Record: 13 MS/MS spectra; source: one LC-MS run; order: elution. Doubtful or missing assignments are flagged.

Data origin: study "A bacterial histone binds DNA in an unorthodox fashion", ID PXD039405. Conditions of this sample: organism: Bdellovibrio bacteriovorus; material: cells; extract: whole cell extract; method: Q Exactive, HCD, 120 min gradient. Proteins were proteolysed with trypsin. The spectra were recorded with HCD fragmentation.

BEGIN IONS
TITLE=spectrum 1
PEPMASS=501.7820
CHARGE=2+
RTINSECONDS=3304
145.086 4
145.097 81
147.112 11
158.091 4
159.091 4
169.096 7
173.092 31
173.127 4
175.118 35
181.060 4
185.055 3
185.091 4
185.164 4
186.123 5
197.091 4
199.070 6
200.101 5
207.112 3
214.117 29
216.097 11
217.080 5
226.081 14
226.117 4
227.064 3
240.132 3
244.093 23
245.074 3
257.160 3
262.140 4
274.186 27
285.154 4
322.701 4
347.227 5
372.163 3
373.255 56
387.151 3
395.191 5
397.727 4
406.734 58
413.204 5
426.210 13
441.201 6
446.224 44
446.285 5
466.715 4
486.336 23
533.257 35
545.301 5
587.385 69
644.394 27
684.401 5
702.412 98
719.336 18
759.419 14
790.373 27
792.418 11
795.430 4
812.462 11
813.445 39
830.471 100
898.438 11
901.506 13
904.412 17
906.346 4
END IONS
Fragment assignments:
145.097,a2
158.091,y1-NH3
173.092,b2
175.118,y1
199.070,DT-H2O internal
200.101,AQ internal
216.097,QD-CO internal
217.080,DT internal
244.093,QD internal
257.160,y2-NH3
274.186,y2
373.255,y3
406.734,y7-H2O²⁺
486.336,y4
587.385,y5
684.401,y6-H2O
702.412,y6
812.462,y7-H2O
813.445,y7-NH3
830.471,y7
901.506,y8
Interpretation: TAQDTIVVR [very strong, 99%]
PTMs: none
Calculated mass: 1001.5506 Da
Protein: L-aspartate oxidase (nadB, Q6MIM7)

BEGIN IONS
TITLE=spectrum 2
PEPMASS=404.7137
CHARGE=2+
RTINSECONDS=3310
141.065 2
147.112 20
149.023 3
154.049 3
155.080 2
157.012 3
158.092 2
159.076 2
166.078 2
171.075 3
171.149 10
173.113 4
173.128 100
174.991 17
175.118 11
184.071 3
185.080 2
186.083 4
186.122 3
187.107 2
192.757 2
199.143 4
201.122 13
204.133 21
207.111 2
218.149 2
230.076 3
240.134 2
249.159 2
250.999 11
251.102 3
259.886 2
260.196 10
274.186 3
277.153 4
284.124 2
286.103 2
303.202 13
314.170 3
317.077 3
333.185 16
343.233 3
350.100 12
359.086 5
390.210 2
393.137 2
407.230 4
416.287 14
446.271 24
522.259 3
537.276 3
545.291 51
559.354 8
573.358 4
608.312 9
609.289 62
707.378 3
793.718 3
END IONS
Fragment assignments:
147.112,y1
186.122,y2-H2O
187.107,y2-NH3
204.133,y2
230.076,b2
303.202,y3
393.137,b3
416.287,y4
Interpretation: NDYLVGK [moderate, 80%]; else NDYIVGK [very weak, 10%]
I/L variants: identical fragment masses.
Likely also present: VVAFGASR (2+, m/z 403.73): y1 175.118, b2 199.143, y3 333.185, y4 390.210, y5 537.276, y6 608.312, y7 707.378

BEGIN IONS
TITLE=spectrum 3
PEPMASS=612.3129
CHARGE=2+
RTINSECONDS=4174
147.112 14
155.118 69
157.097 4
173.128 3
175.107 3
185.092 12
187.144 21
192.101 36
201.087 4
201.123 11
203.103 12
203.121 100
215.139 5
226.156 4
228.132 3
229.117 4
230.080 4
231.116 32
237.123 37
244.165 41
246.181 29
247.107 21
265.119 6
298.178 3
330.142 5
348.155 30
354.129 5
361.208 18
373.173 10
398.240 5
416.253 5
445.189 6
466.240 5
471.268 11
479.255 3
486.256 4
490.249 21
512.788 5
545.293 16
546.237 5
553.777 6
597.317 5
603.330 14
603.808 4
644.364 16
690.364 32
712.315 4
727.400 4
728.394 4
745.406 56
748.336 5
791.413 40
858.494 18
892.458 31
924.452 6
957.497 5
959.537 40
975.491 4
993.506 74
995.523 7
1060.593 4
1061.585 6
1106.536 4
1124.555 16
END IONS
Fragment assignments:
147.112,y1
173.128,SI-CO internal
175.107,TT-CO internal
185.092,TT-H2O internal
201.123,SI internal
203.103,TT internal
203.121,a2
231.116,b2
246.181,y2
361.208,y3
445.189,SIED internal
490.249,y4
553.777,y10-H2O²⁺
603.330,y5
690.364,y6
791.413,y7
892.458,y8
975.491,y9-H2O
993.506,y9
1106.536,y10-H2O
1124.555,y10
Interpretation: VMTTTSIEDVK [very strong, 99%]
PTMs: none
Calculated mass: 1222.6115 Da
Protein: Malonyl CoA-acyl carrier protein transacylase (B9G79_09040, A0A1Z3N8D4)

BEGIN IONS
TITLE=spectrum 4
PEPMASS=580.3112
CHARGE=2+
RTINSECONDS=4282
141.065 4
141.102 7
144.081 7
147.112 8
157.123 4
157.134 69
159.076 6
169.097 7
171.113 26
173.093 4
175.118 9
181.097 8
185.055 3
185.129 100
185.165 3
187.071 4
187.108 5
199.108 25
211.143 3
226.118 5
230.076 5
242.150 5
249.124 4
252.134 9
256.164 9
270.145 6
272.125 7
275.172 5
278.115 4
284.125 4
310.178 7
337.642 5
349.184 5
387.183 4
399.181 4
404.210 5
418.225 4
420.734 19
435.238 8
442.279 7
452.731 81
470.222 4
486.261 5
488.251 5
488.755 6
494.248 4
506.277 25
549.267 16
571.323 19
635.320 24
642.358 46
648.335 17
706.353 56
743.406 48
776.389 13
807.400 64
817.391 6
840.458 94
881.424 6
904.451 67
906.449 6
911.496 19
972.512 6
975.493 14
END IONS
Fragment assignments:
141.102,AP-CO internal
157.134,a2
169.097,AP internal
171.113,PT-CO internal
173.093,TA internal
175.118,y1
181.097,PT-H2O internal
185.129,b2
199.108,PT internal
252.134,APT-H2O internal
256.164,b3
270.145,APT internal
272.125,AEA internal
404.210,y7²⁺
420.734,y8-CH4SO²⁺
435.238,y3
442.279,y4-CH4SO
452.731,y8²⁺
470.222,PTAEA internal
488.251,y9²⁺
488.755,y9²⁺ M+1
506.277,y4
571.323,y5-CH4SO
635.320,y5
642.358,y6-CH4SO
706.353,y6
743.406,y7-CH4SO
807.400,y7
840.458,y8-CH4SO
904.451,y8
911.496,y9-CH4SO
975.493,y9
Interpretation: ALAPTAEALM[Oxidation]R [very strong, 99%]
PTMs: oxidation on M10
Calculated mass: 1158.6067 Da

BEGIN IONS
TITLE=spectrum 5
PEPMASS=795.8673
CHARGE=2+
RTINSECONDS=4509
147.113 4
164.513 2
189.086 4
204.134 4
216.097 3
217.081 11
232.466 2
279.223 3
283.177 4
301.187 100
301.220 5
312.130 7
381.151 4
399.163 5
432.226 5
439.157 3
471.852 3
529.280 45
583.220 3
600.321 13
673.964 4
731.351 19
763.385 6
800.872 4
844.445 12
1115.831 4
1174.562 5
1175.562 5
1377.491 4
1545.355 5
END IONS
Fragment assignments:
147.113,y1
204.134,y2
216.097,b3
283.177,y3-H2O
301.187,y3
312.130,b5-H2O
399.163,b6-H2O
432.226,y4
529.280,y5
600.321,y6
731.351,y7
844.445,y8
1174.562,y11
1175.562,y11 M+1
Interpretation: GGTGGSSDQIMAPMPGK [strong, 95%]
PTMs: none
Calculated mass: 1589.7178 Da
Protein: Probable acyl-CoA carboxylase alpha chain protein (Bd3577, Q6MHG8)

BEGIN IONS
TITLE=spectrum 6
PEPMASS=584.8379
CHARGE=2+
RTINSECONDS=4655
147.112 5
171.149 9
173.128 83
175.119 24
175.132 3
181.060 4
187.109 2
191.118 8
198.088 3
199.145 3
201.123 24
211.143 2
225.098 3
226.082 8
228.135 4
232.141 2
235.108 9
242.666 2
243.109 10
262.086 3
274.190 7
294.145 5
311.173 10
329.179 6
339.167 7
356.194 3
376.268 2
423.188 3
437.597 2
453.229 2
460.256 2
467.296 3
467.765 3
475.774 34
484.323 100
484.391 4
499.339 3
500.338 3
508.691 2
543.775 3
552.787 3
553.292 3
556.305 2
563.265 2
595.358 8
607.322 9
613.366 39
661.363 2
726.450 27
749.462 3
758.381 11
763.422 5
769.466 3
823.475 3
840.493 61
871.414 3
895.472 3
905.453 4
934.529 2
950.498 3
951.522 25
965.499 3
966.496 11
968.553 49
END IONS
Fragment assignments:
173.128,a2
175.119,y1
201.123,b2
211.143,PI internal
228.135,VQ internal
243.109,QN internal
274.190,y2
311.173,b3-H2O
329.179,b3
356.194,QNL internal
467.296,y4-NH3
475.774,y8-H2O²⁺
484.323,y4
556.305,b5
595.358,y5-H2O
613.366,y5
726.450,y6
840.493,y7
951.522,y8-NH3
968.553,y8
Interpretation: TVQNLEPIVR [very strong, 99%]
PTMs: none
Calculated mass: 1167.6612 Da
Protein: Porin (B9G79_15525, A0A1Z3NBM3)

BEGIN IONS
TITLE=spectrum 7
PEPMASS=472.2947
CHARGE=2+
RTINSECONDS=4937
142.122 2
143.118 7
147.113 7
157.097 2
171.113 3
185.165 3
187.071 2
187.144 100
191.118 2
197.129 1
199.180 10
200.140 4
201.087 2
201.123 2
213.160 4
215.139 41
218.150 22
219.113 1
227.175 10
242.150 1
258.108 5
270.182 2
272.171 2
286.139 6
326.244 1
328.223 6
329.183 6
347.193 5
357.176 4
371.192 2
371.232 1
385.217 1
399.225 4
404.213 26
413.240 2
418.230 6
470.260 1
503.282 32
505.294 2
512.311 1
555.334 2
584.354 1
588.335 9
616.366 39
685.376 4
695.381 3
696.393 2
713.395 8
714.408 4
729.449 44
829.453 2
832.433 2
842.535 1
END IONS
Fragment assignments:
147.113,y1
157.097,VG internal
185.165,LV-CO internal
187.071,GE internal
187.144,a2
197.129,b2-H2O
199.180,LI-CO internal
200.140,y2-H2O
201.087,EA internal
201.123,y2-NH3
213.160,LV internal
215.139,b2
218.150,y2
227.175,LI internal
258.108,GEA internal
270.182,LVG internal
286.139,VGE internal
326.244,ILV internal
328.223,b3
329.183,y3-H2O
347.193,y3
357.176,VGEA internal
399.225,LVGE internal
404.213,y4
503.282,y5
616.366,y6
729.449,y7
842.535,y8
Interpretation: TLILVGEAK [very strong, 99%]
PTMs: none
Calculated mass: 942.5750 Da
Protein: UDP-N-acetylmuramoylalanine--D-glutamate ligase (murD, Q6MIF8)

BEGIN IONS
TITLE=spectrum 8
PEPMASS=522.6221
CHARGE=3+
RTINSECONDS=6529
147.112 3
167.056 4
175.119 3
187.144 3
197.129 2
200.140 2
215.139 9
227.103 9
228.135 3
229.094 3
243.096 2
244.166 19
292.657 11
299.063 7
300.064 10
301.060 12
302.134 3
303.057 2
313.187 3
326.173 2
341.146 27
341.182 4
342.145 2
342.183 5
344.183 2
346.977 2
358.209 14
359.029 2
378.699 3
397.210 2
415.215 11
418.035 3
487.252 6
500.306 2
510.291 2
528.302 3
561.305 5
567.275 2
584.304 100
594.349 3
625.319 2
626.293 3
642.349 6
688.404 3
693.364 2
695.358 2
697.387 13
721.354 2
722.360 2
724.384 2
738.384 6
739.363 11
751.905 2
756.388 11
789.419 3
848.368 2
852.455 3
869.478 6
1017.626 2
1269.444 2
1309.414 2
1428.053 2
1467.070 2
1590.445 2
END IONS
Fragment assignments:
147.112,y1
187.144,a2
197.129,b2-H2O
200.140,LN-CO internal
215.139,b2
227.103,PE internal
228.135,LN internal
229.094,NN internal
244.166,y2
292.657,y5²⁺
302.134,TEA internal
326.173,b3-H2O
341.146,PEN internal
341.182,y3-NH3
344.183,b3
358.209,y3
397.210,b4-H2O
415.215,b4
487.252,y4
500.306,a5
510.291,b5-H2O
528.302,b5
567.275,y5-NH3
584.304,y5
625.319,b6-NH3
642.349,b6
697.387,y6
738.384,b7-H2O
739.363,b7-NH3
756.388,b7
852.455,b8-NH3
869.478,b8
Interpretation: LTEALNNLIPENPK [very strong, 99%]
PTMs: none
Calculated mass: 1564.8461 Da
Protein: Propionyl-CoA carboxylase beta chain (pccB, Q6MGR4)

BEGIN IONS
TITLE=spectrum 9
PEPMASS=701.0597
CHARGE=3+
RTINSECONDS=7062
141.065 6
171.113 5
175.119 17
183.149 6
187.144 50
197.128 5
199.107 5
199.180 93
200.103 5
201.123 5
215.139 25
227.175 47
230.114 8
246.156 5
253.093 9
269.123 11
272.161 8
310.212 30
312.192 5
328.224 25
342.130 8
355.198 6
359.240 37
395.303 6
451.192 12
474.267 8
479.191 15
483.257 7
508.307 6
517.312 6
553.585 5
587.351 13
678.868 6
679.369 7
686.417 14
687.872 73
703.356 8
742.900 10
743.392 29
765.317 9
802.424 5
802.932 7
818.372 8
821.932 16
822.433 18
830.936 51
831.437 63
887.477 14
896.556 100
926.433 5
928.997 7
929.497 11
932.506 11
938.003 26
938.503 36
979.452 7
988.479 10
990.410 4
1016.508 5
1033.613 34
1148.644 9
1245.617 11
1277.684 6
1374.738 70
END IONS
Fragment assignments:
171.113,IG internal
175.119,y1
187.144,IT-CO internal
197.128,IT-H2O internal
199.180,a2
215.139,IT internal
227.175,b2
230.114,TQ internal
246.156,y2
253.093,DH internal
272.161,TIG internal
310.212,b3-H2O
328.224,b3
342.130,PED internal
359.240,y3
474.267,y4
479.191,PEDH internal
508.307,y9-H2O²⁺
517.312,y9²⁺
587.351,y5
678.868,y12-H2O²⁺
679.369,y12-H2O²⁺ M+1
686.417,y6
687.872,y12²⁺
742.900,y13-H2O²⁺
743.392,y13-NH3²⁺
802.424,y14²⁺
802.932,y14²⁺ M+1
821.932,y15-H2O²⁺
822.433,y15-H2O²⁺ M+1
830.936,y15²⁺
831.437,y15²⁺ M+1
887.477,y16²⁺
896.556,y8
928.997,y17-H2O²⁺
929.497,y17-NH3²⁺
938.003,y17²⁺
938.503,y17²⁺ M+1
1033.613,y9
1148.644,y10
1277.684,y11
1374.738,y12
Interpretation: IITIGTQPEDHPIVLDIAR [very strong, 99%]
PTMs: none
Calculated mass: 2100.1579 Da
Protein: Hydrolase TatD (B9G79_13410, A0A1Z3NAM4)

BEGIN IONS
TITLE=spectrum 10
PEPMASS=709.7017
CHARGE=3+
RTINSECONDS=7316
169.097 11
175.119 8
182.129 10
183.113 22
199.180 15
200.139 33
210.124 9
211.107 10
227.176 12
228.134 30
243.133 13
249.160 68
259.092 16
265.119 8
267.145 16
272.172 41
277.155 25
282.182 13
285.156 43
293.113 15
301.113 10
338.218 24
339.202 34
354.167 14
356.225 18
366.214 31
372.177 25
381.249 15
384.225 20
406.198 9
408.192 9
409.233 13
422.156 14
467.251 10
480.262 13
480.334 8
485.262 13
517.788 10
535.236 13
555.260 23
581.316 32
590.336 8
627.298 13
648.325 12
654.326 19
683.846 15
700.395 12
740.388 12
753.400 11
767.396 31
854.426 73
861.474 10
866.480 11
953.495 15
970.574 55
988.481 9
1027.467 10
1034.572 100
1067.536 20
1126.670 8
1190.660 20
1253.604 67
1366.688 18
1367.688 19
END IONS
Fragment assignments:
175.119,y1
249.160,a2
272.172,y2
277.155,b2
301.113,GEN internal
354.167,EEL-H2O internal
372.177,EEL internal
406.198,b3
409.233,y3
422.156,YEE internal
485.262,EELL internal
535.236,b4
581.316,y5
648.325,b5
683.846,y12²⁺
740.388,y13²⁺
767.396,y6
854.426,y7
953.495,y8
1067.536,y9
1253.604,y11
1366.688,y12
1367.688,y12 M+1
Interpretation: LYEELLIGENVSWTAHPR [very strong, 99%]
PTMs: none
Calculated mass: 2126.0797 Da
Protein: Polysaccharide biosynthesis protein (B9G79_10490, A0A1Z3N944)
Likely also present: QVGVPALVVFM[Oxidation]NK (2+, m/z 709.40): b2 228.134, b3 285.156, b4 384.225, y3 408.192, y4 555.260, y5 654.326, y6 753.400, y7 866.480, y9 1034.572, y11 1190.660

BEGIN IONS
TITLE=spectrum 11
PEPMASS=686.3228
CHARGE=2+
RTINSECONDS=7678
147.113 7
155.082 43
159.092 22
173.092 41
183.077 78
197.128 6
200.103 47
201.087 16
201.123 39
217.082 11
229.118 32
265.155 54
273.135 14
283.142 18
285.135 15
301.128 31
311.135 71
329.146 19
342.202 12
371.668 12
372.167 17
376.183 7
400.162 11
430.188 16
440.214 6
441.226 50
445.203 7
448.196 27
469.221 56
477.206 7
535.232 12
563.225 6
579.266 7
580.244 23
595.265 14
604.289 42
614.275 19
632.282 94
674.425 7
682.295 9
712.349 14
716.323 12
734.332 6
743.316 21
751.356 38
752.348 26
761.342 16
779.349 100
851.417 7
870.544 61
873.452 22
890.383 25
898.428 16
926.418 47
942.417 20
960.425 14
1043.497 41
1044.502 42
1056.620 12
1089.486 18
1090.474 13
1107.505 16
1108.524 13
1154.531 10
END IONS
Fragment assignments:
173.092,a2
183.077,b2-H2O
201.087,b2
265.155,y2
311.135,b3-H2O
329.146,b3
372.167,SFH internal
448.196,FHY internal
469.221,PSFH internal
535.232,SFHY internal
595.265,FHYF internal
632.282,PSFHY internal
712.349,y5
779.349,b7-H2O
942.417,b8-H2O
960.425,b8
1043.497,y8
1044.502,y8 M+1
1089.486,b9-H2O
1090.474,b9-NH3
1107.505,b9
1154.531,y9-NH3
Interpretation: EAQPSFHYFFV [very strong, 99%]
PTMs: none
Calculated mass: 1370.6295 Da

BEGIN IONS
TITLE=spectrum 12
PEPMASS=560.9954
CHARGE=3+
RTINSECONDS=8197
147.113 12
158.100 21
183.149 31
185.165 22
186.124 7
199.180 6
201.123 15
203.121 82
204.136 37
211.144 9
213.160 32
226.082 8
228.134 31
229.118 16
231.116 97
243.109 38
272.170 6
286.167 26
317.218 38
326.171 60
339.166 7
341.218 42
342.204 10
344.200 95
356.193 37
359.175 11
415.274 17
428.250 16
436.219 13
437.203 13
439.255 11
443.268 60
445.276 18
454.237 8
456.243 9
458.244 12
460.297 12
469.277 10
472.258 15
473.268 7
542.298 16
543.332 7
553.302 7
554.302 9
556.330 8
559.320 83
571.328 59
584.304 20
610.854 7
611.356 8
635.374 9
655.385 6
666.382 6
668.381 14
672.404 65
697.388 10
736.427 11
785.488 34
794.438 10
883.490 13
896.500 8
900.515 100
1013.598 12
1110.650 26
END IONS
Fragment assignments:
147.113,y1
183.149,PL-CO internal
185.165,VI-CO internal
186.124,y2-H2O
201.123,LD-CO internal
203.121,a2
204.136,y2
211.144,PL internal
213.160,VI internal
228.134,VQ internal
229.118,LD internal
231.116,b2
243.109,NQ internal
317.218,y3
326.171,PLD internal
341.218,IVQ internal
342.204,LDL internal
344.200,b3
356.193,LNQ internal
415.274,a4
428.250,y4-NH3
439.255,PLDL internal
443.268,b4
445.276,y4
456.243,DLLN internal
469.277,LLNQ internal
542.298,y5-NH3
543.332,a5
554.302,b5-NH3
559.320,y5
571.328,b5
610.854,y11-H2O²⁺
611.356,y11-H2O²⁺ M+1
666.382,PLDLLN internal
668.381,b6
672.404,y6
785.488,y7
883.490,y8-NH3
900.515,y8
1013.598,y9
1110.650,y10
Interpretation: MVIVQPLDLLNQIGK [very strong, 99%]
PTMs: none
Calculated mass: 1679.9644 Da
Protein: Small ribosomal subunit protein uS9 (rpsI, Q6MQH4)

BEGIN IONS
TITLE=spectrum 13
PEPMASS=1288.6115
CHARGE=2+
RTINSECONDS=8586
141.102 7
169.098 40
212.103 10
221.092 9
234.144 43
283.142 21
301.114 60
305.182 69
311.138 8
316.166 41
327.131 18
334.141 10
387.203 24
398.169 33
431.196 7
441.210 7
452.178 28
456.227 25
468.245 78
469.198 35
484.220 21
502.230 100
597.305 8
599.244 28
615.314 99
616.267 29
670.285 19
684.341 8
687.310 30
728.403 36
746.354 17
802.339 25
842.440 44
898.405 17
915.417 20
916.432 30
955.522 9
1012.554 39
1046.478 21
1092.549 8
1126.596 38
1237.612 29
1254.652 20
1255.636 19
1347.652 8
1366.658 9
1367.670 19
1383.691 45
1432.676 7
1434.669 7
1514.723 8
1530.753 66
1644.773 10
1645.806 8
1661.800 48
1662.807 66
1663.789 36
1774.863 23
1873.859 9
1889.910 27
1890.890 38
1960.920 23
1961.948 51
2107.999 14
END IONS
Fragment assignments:
141.102,PA-CO internal
169.098,PA internal
212.103,NP internal
234.144,y2
283.142,ANP internal
301.114,b3
305.182,y3
311.138,FY internal
316.166,PAF internal
334.141,FAD internal
387.203,PAFA internal
398.169,b4
431.196,ADLM internal
441.210,a5
452.178,b5-NH3
468.245,y4
469.198,b5
502.230,PAFAD internal
597.305,y5-H2O
599.244,b6-NH3
615.314,y5
616.267,b6
670.285,b7-NH3
687.310,b7
728.403,y6
802.339,b8
842.440,y7
898.405,b9-NH3
915.417,b9
955.522,y8
1012.554,y9
1046.478,b10
1126.596,y10
1237.612,y11-NH3
1254.652,y11
1366.658,y12-NH3
1383.691,y12
1530.753,y13
1644.773,y14-NH3
1661.800,y14
1662.807,y14 M+1
1774.863,y15
1889.910,y16
1960.920,y17
2107.999,y18
Interpretation: DANPAFADLMFEQNGLNLFYASK [very strong, 99%]
PTMs: none
Calculated mass: 2575.2053 Da
Protein: Major outer membrane protein (Bd0427, Q6MQN4)